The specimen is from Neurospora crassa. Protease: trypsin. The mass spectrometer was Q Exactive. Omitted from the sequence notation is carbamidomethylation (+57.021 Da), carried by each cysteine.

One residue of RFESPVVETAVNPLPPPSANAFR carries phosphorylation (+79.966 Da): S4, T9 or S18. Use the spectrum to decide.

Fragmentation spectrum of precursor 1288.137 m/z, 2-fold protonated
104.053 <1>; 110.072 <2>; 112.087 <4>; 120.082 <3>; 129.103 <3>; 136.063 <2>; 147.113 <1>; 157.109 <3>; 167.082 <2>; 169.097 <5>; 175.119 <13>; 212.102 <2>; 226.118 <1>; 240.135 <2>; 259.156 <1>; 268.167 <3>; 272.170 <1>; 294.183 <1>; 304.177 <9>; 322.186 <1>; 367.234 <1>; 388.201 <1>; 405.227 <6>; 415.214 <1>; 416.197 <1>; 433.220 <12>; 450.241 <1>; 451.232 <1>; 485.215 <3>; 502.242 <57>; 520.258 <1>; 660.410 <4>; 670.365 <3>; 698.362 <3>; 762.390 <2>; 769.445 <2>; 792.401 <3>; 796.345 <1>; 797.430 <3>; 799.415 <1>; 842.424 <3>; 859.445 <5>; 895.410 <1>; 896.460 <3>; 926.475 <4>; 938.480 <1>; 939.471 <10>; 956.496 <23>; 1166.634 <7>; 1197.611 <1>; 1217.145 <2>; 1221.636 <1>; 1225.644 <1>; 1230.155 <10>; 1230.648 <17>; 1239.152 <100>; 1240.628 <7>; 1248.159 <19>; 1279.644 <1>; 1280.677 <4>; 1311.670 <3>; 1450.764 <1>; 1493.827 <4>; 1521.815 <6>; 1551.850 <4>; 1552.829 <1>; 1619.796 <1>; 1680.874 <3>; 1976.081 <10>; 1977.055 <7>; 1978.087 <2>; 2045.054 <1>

RFES[+79.9663]PVVETAVNPLPPPSANAFR, modified at S4. The modification must be on S4, not on T9, to fit b7 at 895.410, y16 at 1680.874 and y19 at 1976.081. S4, not S18, is consistent with y9 at 956.496, y11 at 1166.634 and y19 at 1976.081.

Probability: 0.99
Matched peaks: immonium R-NH3 at 112.087, immonium F at 120.082, y1-H2O at 157.109, y1 at 175.119, int(NP) at 212.102, b2 at 304.177, y2 at 322.186, a3 at 405.227, b3-H2O at 415.214, b3-NH3 at 416.197, b3 at 433.220, b4-H3PO4 at 502.242, b6-H3PO4 at 698.362, y7 at 762.390, b6 at 796.345, b7-H3PO4 at 797.430, y8-NH3 at 842.424, y8 at 859.445, b7 at 895.410, b8-H3PO4 at 926.475, y9-H2O at 938.480, y9-NH3 at 939.471, y9 at 956.496, y11 at 1166.634, precursor-H3PO4++ at 1239.152, y12 at 1280.677, b12-H3PO4 at 1311.670, b14-H3PO4 at 1521.815, b14 at 1619.796, y16 at 1680.874, y19 at 1976.081